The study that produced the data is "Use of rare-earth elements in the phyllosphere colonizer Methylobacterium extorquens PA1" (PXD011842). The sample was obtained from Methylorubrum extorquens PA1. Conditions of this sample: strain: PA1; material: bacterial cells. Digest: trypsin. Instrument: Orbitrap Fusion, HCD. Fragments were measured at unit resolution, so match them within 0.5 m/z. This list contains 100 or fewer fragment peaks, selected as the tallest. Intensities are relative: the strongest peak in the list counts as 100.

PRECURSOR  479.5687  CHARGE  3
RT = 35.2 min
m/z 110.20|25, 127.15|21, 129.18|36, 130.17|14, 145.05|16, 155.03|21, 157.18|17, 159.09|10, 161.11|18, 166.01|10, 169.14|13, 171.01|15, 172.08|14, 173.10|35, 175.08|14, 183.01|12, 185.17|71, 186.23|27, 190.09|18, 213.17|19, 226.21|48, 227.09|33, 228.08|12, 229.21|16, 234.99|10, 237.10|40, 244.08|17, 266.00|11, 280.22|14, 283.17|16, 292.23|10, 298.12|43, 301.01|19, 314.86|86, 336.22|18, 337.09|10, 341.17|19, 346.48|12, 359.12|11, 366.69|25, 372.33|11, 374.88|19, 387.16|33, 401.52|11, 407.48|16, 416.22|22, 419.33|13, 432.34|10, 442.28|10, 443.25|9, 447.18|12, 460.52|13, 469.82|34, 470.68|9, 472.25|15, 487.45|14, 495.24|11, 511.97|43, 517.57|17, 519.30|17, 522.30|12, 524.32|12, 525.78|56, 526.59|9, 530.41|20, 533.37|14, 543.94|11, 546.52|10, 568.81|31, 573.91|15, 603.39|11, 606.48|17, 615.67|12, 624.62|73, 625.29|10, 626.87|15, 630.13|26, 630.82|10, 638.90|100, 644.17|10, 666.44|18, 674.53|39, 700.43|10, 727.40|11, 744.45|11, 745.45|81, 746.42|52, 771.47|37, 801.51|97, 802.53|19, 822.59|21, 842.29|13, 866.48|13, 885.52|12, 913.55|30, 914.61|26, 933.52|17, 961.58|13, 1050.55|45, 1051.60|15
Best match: ALREWDAAHPEAA, 0.99
PTMs: none
Molecular formula: C63H93N19O20
Calculated monoisotopic mass: 1435.6844 Da
Matched intensity: 26%
Source protein: Isoleucine--tRNA ligase (ileS, A0AAX3WNY5)
Position in protein: 979-991
Annotation: y2 at 161.11; y4 at 387.16; y5 at 524.32; y6 2+ at 298.12; y7 at 666.44; y11 2+ at 626.87; b2 at 185.17; b3 at 341.17; b6 at 771.47; b8 at 913.55; b9 at 1050.55; b9 2+ at 525.78; b11 2+ at 638.90; b12 2+ at 674.53; a2 at 157.18; Imm-H at 110.20; Imm-W at 159.09; b9 isotope at 1051.60